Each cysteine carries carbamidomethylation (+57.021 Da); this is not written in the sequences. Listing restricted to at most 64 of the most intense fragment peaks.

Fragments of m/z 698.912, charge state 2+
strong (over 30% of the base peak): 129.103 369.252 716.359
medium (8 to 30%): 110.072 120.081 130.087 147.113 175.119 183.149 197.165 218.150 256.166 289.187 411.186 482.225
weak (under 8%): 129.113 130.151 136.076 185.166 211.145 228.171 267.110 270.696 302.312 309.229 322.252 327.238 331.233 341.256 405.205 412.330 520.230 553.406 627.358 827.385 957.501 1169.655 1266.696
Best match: KVVIIQPVDNGSK - 99%
Modified residues: none | Bond coverage: 6 of 12 | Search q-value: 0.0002 | Organism: Sordaria macrospora | Measured neutral mass: 1395.809 Da | Residues whose order the peaks leave open: K1-V2, P7-S12
Annotated peaks: 147.113: y1 | 716.359: y7 | 957.501: y9 | 1169.655: y11 | 228.171: b2 | 327.238: b3 | 553.406: b5 | 129.103: y1-H2O | 130.087: y1-NH3 | 827.385: y8-NH3 | 211.145: b2-NH3 | 309.229: b3-H2O

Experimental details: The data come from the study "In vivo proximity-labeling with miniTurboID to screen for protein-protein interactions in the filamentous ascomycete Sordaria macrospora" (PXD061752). The sample analysed here came from Sordaria macrospora. Recorded for this sample: material: mycelium, biotin affinity-enriched proteins; medium: Biomalt maize medium. The enzyme used for digestion was trypsin. Tandem mass spectra were obtained on Q Exactive HF. Processing: isotope clusters collapsed and converted to charge 1; other peaks left as measured.